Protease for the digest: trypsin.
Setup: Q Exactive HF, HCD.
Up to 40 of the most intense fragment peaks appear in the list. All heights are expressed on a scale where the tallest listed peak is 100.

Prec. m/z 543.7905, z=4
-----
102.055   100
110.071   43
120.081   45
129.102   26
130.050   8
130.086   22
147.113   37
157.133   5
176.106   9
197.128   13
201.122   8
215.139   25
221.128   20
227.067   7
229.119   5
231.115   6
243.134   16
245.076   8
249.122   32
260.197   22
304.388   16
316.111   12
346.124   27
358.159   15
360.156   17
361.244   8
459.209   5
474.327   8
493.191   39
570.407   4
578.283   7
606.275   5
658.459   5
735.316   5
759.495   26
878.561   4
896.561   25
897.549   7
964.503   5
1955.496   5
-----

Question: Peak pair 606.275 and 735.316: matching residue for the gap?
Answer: Gap 129.041: glutamate (E), residue mass 129.043.

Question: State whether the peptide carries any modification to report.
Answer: Nope.

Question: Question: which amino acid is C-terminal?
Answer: The residue is lysine (K).

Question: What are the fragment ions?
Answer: 147.113 [y1] | 260.197 [y2] | 361.244 [y3] | 474.327 [y4] | 759.495 [y7] | 896.561 [y8] | 249.122 [b2] | 493.191 [b4] | 606.275 [b5] | 735.316 [b6] | 129.102 [y1-H2O] | 130.086 [y1-NH3] | 231.115 [b2-H2O] | 360.156 [b3-H2O] | 221.128 [a2] | 578.283 [a5] | 197.128 [internal LT-H2O] | 201.122 [internal DI-CO] | 215.139 [internal LT] | 227.067 [internal ED-H2O] | 229.119 [internal DI] | 243.134 [internal IE] | 245.076 [internal ED] | 316.111 [internal EDA] | 346.124 [internal TED] | 358.159 [internal EDI] | 459.209 [internal TEDI] | 102.055 [imm. E] | 110.071 [imm. H] | 120.081 [imm. F]

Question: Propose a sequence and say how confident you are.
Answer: FTEDIELEDAIHTAILTLK - 0.99

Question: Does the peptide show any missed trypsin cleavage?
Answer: Zero missed sites.

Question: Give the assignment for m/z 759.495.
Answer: The identity of the m/z 759.495 peak is y7: the last 7 residues (TAILTLK), charge 1+.

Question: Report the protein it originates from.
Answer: Proteasome alpha-type subunits domain-containing protein (PCOR1329_LOCUS17979, A0ABN9R682, Prorocentrum cordatum), residues 242 to 260.

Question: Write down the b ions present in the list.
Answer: b2, b4, b5 and b6.